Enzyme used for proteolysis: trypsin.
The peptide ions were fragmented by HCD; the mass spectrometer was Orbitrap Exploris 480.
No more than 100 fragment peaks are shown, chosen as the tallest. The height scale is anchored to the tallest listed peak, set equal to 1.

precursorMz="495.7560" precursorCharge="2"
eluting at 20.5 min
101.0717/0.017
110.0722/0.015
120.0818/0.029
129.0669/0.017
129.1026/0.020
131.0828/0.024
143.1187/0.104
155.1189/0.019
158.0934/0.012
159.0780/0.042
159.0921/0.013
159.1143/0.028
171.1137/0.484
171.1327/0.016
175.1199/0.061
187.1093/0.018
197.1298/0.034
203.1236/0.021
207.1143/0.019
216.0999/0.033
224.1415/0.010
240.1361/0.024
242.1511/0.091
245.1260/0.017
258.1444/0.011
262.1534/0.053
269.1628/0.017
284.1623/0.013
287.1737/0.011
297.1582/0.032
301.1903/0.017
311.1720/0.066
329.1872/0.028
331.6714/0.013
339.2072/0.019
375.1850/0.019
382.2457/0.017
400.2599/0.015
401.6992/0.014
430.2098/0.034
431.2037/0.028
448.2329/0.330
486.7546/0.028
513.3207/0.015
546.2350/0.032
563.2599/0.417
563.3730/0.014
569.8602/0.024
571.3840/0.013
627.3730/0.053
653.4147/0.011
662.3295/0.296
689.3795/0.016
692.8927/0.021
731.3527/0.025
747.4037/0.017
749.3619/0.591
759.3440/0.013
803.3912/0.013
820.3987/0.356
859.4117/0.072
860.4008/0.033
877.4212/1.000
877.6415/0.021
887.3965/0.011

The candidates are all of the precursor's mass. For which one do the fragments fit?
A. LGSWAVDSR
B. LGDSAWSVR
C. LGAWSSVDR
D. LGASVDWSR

Pick D, LGASVDWSR. b and y ions matched: 6 for A, 4 for B, 7 for C and 13 for D.

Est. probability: 99%
Fragment matches:
175.1199 y1
262.1534 y2
448.2329 y3
563.2599 y4
662.3295 y5
331.6714 y5²⁺
749.3619 y6
375.1850 y6²⁺
820.3987 y7
877.4212 y8
171.1137 b2
242.1511 b3
329.1872 b4
158.0934 y1-NH3
245.1260 y2-NH3
431.2037 y3-NH3
546.2350 y4-NH3
731.3527 y6-H2O
401.6992 y7-H2O²⁺
859.4117 y8-H2O
860.4008 y8-NH3
430.2098 y8-H2O²⁺
224.1415 b3-H2O
311.1720 b4-H2O
143.1187 a2
301.1903 a4
486.7546 precursor-H2O²⁺
101.0717 internal-GA-CO
129.0669 internal-GA
131.0828 internal-AS-CO
159.0780 internal-AS
159.1143 internal-SV-CO
187.1093 internal-SV
216.0999 internal-GAS
240.1361 internal-ASV-H2O
258.1444 internal-ASV
159.0921 Imm-W